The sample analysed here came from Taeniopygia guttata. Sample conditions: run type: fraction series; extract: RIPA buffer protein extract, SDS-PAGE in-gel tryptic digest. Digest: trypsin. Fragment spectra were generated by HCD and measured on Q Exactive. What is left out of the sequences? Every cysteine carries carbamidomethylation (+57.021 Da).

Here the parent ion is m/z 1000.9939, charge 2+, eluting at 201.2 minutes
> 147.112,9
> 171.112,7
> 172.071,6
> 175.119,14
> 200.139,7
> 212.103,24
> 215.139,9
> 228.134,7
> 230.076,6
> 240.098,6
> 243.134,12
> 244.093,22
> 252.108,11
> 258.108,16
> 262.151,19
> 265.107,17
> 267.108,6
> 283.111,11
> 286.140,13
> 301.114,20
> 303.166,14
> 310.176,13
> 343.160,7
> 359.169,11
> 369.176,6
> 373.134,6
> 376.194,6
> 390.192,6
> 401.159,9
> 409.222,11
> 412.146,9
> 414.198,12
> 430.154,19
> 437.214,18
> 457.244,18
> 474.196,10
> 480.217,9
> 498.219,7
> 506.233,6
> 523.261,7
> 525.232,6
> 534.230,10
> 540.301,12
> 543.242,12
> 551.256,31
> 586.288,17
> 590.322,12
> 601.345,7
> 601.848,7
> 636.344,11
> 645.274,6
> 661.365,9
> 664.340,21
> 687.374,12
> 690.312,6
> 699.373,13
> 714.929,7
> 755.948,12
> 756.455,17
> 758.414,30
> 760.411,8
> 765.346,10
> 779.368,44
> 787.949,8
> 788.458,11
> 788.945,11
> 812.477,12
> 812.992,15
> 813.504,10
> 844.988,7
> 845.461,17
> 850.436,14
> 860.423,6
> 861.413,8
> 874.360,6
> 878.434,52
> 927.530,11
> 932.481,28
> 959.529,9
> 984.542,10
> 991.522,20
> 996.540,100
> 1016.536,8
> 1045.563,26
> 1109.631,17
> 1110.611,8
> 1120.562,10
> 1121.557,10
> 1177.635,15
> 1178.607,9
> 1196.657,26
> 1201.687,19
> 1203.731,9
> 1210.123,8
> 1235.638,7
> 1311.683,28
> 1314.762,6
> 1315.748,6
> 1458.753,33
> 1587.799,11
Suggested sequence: IGDQEFDSLPSLLEFYK, 99%
Modifications: none | Intensity explained: 31% | Backbone bonds with an ion: 13 of 16 | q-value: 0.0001 | Residues whose order the peaks leave open: I1-G2, P10-L12
Peaks accounted for: y(1) at 147.112; b(2) at 171.112; b(3) at 286.140; internal-GDQ at 301.114; y(2) at 310.176; internal-DQE at 373.134; b(4) at 414.198; internal-GDQE at 430.154; y(3) at 457.244; b(5)-H2O at 525.232; internal-PSLLE at 540.301; b(5) at 543.242; y(4) at 586.288; y(10)-NH3 2+ at 590.322; internal-PSLLEF at 687.374; b(6) at 690.312; y(5) at 699.373; b(8)-H2O at 874.360; y(8) at 996.540; y(9) at 1109.631; y(10) at 1196.657; y(11) at 1311.683; y(12) at 1458.753; y(13) at 1587.799